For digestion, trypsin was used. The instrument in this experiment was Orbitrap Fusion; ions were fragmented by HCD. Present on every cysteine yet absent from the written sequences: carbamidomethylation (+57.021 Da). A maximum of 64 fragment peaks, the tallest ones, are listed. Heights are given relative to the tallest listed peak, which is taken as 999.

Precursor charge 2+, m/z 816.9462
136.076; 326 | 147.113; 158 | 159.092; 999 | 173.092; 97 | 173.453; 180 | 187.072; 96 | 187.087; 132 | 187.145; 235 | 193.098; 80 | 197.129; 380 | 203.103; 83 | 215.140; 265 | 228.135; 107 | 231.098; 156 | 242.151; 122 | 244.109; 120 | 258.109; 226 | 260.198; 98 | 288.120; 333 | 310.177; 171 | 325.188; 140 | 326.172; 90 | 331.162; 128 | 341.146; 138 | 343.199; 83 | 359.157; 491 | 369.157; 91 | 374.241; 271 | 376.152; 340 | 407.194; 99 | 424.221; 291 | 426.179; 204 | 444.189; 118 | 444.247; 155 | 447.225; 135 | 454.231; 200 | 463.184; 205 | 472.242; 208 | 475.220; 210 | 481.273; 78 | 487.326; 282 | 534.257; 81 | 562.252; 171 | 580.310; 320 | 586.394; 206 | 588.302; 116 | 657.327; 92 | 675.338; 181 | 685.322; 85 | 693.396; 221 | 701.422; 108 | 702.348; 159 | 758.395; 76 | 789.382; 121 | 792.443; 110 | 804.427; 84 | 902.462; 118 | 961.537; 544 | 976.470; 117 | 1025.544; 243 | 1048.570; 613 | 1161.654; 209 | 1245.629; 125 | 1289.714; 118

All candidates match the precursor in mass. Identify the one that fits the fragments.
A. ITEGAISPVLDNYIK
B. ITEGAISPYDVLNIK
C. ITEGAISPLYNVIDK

Which one? B, ITEGAISPYDVLNIK.

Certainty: 99%
Annotated peaks:
147.113 y1 +K
260.198 y2 +I
374.241 y3 +N
487.326 y4 +L
586.394 y5 +V
701.422 y6 +D
961.537 y8 +PY
481.273 y8²⁺
1048.570 y9 +S
1161.654 y10 +I
1289.714 y12 +GA
215.140 b2 +IT
472.242 b5 +EGA
197.129 b2-H2O
326.172 b3-H2O
454.231 b5-H2O
187.145 a2
444.247 a5
242.151 internal GAI
258.109 internal EGA
288.120 internal TEG
359.157 internal TEGA
376.152 internal PYD
463.184 internal SPYD
475.220 internal PYDV
588.302 internal PYDVL
702.348 internal PYDVLN
136.076 immonium Y